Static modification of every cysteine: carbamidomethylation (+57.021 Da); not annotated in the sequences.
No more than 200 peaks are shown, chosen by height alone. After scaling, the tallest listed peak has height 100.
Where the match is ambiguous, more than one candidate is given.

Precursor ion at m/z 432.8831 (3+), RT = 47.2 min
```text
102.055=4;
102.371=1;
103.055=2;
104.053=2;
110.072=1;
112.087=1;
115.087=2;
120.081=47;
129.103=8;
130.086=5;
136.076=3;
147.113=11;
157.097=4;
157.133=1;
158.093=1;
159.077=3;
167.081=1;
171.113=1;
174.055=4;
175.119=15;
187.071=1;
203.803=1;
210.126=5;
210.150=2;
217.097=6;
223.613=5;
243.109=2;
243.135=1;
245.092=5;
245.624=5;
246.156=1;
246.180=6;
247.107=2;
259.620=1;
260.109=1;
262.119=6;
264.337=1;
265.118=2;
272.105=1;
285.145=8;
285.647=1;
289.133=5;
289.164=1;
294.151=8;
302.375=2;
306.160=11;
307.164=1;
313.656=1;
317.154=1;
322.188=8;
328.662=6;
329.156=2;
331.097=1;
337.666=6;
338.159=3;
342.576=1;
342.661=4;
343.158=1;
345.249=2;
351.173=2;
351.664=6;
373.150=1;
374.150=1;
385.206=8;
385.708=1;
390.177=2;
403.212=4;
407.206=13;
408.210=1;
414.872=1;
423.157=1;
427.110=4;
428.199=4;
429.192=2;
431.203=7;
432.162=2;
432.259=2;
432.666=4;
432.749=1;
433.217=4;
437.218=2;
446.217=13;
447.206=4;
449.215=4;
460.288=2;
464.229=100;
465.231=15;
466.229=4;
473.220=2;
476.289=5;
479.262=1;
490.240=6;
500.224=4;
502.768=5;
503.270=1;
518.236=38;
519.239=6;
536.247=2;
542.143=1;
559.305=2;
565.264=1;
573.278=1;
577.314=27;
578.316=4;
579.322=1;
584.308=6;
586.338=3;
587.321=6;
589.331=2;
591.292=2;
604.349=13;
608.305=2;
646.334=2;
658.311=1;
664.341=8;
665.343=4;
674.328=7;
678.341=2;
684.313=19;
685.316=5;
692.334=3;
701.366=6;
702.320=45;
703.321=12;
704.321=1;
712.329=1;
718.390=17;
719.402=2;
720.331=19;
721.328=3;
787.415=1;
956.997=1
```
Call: EYRSPSLGTMR
Confidence in the match: 0.99
Other contenders: none close
Formula: C54H89N17O18S
Calculated mass: 1295.6292 Da
Intensity explained: 55%
Source protein: Fructosamine-3-kinase (FN3K, Q9H479)
Position in protein: 295-305
Observed mass: 1295.627 Da
Order not shown by the fragments: none
Annotation:
175.12  y1
306.16  y2
407.21  y3
464.23  y4
577.31  y5
289.16  y5 2+
664.34  y6
502.77  y9 2+
584.31  y10 2+
449.22  b3
536.25  b4
317.15  b5 2+
720.33  b6
158.09  y1-NH3
289.13  y2-NH3
390.18  y3-NH3
446.22  y4-H2O
447.21  y4-NH3
223.61  y4-H2O 2+
559.31  y5-H2O
646.33  y6-H2O
431.20  b3-H2O
518.24  b4-H2O
259.62  b4-H2O 2+
260.11  b4-NH3 2+
702.32  b6-H2O
351.66  b6-H2O 2+
102.06  a1
265.12  a2
692.33  a6
159.08  internal GT
171.11  internal LG
385.21  internal SPSL
104.05  immonium M
112.09  immonium R-NH3
136.08  immonium Y
307.16  y2 M+1
408.21  y3 M+1
465.23  y4 M+1
503.27  y9 2+ M+1
519.24  b4-H2O M+1
578.32  y5 M+1
579.32  y5 M+2
665.34  y6 M+1
703.32  b6-H2O M+1
704.32  b6-H2O M+2
721.33  b6 M+1

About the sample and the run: The sample analysed here came from Homo sapiens. The sample: material: cultured breast cancer cells. Digest: trypsin. The data were collected using HCD fragmentation.